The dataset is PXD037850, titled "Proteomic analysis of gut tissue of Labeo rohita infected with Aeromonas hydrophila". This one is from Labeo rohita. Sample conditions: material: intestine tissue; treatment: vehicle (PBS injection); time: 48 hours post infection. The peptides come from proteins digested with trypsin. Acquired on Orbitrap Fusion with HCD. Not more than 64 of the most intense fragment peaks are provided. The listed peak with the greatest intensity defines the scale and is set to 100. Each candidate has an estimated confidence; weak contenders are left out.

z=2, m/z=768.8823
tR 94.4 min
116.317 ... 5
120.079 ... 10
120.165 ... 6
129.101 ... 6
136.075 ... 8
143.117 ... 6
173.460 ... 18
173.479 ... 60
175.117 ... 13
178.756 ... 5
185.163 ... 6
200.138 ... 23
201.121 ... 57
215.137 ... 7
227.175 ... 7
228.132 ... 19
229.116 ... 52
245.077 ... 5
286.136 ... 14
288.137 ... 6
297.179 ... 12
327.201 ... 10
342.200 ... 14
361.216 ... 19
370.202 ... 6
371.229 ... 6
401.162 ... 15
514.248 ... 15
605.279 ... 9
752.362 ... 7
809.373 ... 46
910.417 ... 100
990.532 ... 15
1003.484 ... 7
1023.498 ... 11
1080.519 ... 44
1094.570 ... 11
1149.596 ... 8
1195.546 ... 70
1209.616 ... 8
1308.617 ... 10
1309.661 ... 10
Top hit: DLIDGITGFEDSVR (99%)
Formula: C66H105N17O25
Calculated monoisotopic mass: 1535.7468 Da
Intensity explained: 64%
Cleavages seen: 10 of 13
Observed mass: 1535.750 Da
Order not shown by the fragments: D1-L2, E10-D11, S12-V13
Peak assignments:
116.317 ... 5 [?]
120.079 ... 10 [immonium F]
120.165 ... 6 [?]
129.101 ... 6 [?]
136.075 ... 8 [?]
143.117 ... 6 [?]
173.460 ... 18 [?]
173.479 ... 60 [?]
175.117 ... 13 [y1]
178.756 ... 5 [?]
185.163 ... 6 [?]
200.138 ... 23 [?]
201.121 ... 57 [a2]
215.137 ... 7 [int IT]
227.175 ... 7 [int LI]
228.132 ... 19 [?]
229.116 ... 52 [b2]
245.077 ... 5 [?]
286.136 ... 14 [int IDG]
288.137 ... 6 [?]
297.179 ... 12 [?]
327.201 ... 10 [?]
342.200 ... 14 [b3]
361.216 ... 19 [y3]
370.202 ... 6 [?]
371.229 ... 6 [?]
401.162 ... 15 [?]
514.248 ... 15 [b5]
605.279 ... 9 [y5]
752.362 ... 7 [y6]
809.373 ... 46 [y7]
910.417 ... 100 [y8]
990.532 ... 15 [?]
1003.484 ... 7 [?]
1023.498 ... 11 [y9]
1080.519 ... 44 [y10]
1094.570 ... 11 [?]
1149.596 ... 8 [?]
1195.546 ... 70 [y11]
1209.616 ... 8 [?]
1308.617 ... 10 [y12]
1309.661 ... 10 [?]